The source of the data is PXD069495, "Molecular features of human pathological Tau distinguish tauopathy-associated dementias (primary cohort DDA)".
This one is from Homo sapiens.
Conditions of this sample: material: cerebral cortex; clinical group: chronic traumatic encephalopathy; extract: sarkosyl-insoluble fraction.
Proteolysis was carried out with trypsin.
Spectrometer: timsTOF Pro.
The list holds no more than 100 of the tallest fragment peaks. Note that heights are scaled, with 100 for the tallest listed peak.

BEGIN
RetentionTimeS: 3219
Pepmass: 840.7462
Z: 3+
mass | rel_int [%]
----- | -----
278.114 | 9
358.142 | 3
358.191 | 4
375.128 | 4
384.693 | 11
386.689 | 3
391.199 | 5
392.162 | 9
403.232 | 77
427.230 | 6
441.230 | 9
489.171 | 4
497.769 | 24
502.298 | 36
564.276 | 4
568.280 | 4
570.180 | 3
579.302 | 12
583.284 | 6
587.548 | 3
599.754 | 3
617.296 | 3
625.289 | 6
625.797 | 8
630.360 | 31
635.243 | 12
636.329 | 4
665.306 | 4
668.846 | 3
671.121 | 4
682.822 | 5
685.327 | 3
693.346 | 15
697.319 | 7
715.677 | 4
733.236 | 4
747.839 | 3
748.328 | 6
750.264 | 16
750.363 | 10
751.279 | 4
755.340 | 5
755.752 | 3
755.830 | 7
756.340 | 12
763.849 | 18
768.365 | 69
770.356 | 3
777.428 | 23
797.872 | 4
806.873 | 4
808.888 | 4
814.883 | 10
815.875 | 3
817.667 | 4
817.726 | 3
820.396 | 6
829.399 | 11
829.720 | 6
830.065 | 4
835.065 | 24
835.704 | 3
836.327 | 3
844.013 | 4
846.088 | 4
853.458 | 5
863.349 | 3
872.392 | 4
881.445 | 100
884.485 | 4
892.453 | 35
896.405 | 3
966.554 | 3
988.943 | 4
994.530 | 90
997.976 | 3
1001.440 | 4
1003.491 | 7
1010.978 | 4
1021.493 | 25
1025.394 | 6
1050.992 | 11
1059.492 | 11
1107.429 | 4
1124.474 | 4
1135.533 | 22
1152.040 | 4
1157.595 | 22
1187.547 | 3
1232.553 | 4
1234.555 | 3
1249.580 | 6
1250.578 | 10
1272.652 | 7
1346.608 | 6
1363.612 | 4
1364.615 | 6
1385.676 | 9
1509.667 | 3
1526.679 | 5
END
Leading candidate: unidentified